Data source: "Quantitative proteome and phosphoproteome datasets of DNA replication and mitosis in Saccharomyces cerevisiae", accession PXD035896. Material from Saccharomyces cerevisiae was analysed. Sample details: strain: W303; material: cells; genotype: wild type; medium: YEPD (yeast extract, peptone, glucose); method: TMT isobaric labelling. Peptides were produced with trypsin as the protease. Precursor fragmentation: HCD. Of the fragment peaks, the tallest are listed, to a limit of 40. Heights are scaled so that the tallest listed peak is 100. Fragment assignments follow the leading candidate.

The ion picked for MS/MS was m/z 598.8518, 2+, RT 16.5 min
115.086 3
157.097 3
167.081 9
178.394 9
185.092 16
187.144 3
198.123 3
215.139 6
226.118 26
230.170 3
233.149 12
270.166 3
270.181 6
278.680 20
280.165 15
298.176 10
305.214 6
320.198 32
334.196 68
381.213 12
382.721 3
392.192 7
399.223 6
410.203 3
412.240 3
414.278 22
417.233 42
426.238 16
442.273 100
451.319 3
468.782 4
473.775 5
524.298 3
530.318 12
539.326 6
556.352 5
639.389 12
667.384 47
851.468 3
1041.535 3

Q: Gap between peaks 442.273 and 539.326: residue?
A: The separation is 97.053, consistent with proline (P) at residue mass 97.053.

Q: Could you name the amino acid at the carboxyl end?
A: L/I (leucine or isoleucine).

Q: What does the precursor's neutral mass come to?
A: The calculation (m/z − 1.00728) × 2 returns 1195.689 Da.

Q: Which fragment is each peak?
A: 233.15 -> y2 +TL | 530.32 -> y5 +PSI | 442.27 -> b1 +[TMTpro]-H | 539.33 -> b2 +P | 667.38 -> b3 +Q | 382.72 -> b4(2+) +P | 851.47 -> b5 +S | 426.24 -> b5(2+) | 215.14 -> y2-H2O | 417.23 -> b5-H2O(2+) | 473.78 -> b6-H2O(2+) | 524.30 -> b7-H2O(2+) | 414.28 -> a1 | 639.39 -> a3 | 157.10 -> int(PS-CO) | 167.08 -> int(PS-H2O) | 185.09 -> int(PS) | 198.12 -> int(PQ-CO) | 226.12 -> int(PQ) | 280.17 -> int(PSI-H2O) | 298.18 -> int(PSI) | 399.22 -> int(PSIT) | 410.20 -> int(PQPS) | 305.21 -> whole tag

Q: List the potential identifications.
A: [TMTpro]-HPQPSITL
Probability correct: 99%

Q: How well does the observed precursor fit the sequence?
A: The m/z calculates to 598.8516, so the error is +0.4 ppm.